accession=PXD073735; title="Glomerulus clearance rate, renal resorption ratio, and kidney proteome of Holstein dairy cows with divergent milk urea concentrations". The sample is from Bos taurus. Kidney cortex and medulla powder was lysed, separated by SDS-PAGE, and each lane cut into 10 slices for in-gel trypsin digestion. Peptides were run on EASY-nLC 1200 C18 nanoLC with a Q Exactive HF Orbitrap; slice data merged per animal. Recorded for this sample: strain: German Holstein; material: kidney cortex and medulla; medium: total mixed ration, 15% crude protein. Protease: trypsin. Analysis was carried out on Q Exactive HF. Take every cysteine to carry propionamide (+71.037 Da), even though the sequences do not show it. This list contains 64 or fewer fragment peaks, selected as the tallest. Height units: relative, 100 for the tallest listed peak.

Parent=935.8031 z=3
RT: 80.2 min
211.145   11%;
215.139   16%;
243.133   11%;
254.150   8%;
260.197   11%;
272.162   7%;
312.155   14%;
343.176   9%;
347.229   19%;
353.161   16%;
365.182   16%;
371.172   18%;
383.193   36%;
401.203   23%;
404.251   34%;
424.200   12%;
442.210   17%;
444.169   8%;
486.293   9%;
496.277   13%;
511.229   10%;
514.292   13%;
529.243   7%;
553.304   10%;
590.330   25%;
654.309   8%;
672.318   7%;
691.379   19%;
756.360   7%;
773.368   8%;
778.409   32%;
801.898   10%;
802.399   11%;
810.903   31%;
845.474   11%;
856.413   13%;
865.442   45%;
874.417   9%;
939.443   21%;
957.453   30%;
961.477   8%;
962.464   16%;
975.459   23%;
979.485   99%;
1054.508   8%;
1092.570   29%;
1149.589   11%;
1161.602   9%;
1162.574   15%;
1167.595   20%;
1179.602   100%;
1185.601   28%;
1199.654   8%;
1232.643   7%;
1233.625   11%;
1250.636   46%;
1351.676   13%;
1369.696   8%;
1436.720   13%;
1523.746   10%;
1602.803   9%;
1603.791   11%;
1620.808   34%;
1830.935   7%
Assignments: 260.197 y2, 347.229 y3, 404.251 y4, 590.330 y5, 691.379 y6, 778.409 y7, 865.442 y8, 979.485 y9, 1092.570 y10, 1179.602 y11, 1250.636 y12, 1436.720 y13, 1523.746 y14, 1620.808 y15, 810.903 y15^2+, 1830.935 y17, 243.133 b2, 401.203 b4, 514.292 b5, 773.368 b8, 874.417 b9, 975.459 b10, 1185.601 b12, 1369.696 b14, 961.477 y9-18, 962.464 y9-17, 1161.602 y11-18, 1162.574 y11-17, 1233.625 y12-17, 1602.803 y15-18, 1603.791 y15-17, 801.898 y15-18^2+, 802.399 y15-17^2+, 312.155 b3-18, 383.193 b4-18, 496.277 b5-18, 553.304 b6-18, 856.413 b9-18, 957.453 b10-18, 1054.508 b11-18, 1167.595 b12-18, 1351.676 b14-18, 215.139 a2, 486.293 a5, 211.145 internal-PL, 254.150 internal-LSA-18, 272.162 internal-LSA, 353.161 internal-PSW-18, 371.172 internal-PSW, 442.210 internal-PSWA, 529.243 internal-PSWAS
Best hit: ELSALGSDTTPLPSWASLNSSTWGSLK - 0.99
Elemental formula: C124H193N31O43 | Monoisotopic mass: 2804.3869 Da | Error: +0.2 ppm | Bond coverage: 20 of 26 | Precursor neutral mass: 2804.387 Da | Stretches of unproven order: E1-L2, S3-A4, G6-D8, P11-L12, L26-K27